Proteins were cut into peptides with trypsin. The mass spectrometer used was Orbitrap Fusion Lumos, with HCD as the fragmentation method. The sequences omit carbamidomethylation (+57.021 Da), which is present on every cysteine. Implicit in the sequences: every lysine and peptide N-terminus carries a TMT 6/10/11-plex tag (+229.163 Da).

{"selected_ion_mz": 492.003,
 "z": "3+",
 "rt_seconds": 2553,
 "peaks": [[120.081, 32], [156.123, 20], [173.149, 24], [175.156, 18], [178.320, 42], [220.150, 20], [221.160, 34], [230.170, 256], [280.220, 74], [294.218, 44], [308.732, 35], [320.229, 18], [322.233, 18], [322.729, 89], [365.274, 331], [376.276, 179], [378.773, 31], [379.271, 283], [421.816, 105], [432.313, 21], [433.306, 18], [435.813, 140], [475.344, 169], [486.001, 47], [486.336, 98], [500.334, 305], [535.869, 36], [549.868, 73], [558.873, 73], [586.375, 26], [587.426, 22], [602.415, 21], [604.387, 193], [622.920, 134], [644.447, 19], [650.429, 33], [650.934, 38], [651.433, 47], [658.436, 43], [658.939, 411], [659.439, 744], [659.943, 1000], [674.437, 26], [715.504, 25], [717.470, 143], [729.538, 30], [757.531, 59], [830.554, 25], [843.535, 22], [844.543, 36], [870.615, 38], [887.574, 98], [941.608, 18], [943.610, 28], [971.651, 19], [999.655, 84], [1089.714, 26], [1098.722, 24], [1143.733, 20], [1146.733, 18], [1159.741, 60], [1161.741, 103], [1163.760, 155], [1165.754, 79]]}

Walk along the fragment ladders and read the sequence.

With a charge of 3+, the precursor at m/z 492.003 amounts to 1472.987 Da as a neutral molecule.

Beginning at water plus a proton (19.018), read the y ions from the C-terminus:
y1 376.276: +357.258 = K(+229.16)
y2 475.344: +99.068 = V
y3 604.387: +129.043 = E
y4 717.470: +113.083 = L/I
y5 830.554: +113.084 = L/I
y6 887.574: +57.020 = G
Step from the final y ion to the whole peptide (MH+): 586.42 = K(+229.16) with the terminal +229.16

We read the b series from the N-terminus, starting from a proton (1.007):
b1 587.426: +586.419 = K(+229.16) with the terminal +229.16
b2 644.447: +57.021 = G
b3 757.531: +113.084 = L/I
b4 870.615: +113.084 = L/I
b5 999.655: +129.040 = E
b6 1098.722: +99.067 = V
From the final b ion to the whole peptide (MH+ minus water): 357.26 = K(+229.16)

The spectrum is assigned to KGLIEVK, calculated mass 1472.990 Da. The masses do not tell L from I, so that choice is not read from the ladders.

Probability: 0.99
Marked peaks: {"376.276": "y1", "475.344": "y2", "604.387": "y3", "717.470": "y4", "830.554": "y5", "887.574": "y6", "587.426": "b1", "294.218": "b1(2+)", "644.447": "b2", "322.729": "b2(2+)", "757.531": "b3", "379.271": "b3(2+)", "870.615": "b4", "435.813": "b4(2+)", "999.655": "b5", "500.334": "b5(2+)", "1098.722": "b6", "549.868": "b6(2+)", "586.375": "y3-18", "729.538": "a3", "486.001": "precursor-18(3+)", "230.170": "cleaved tag"}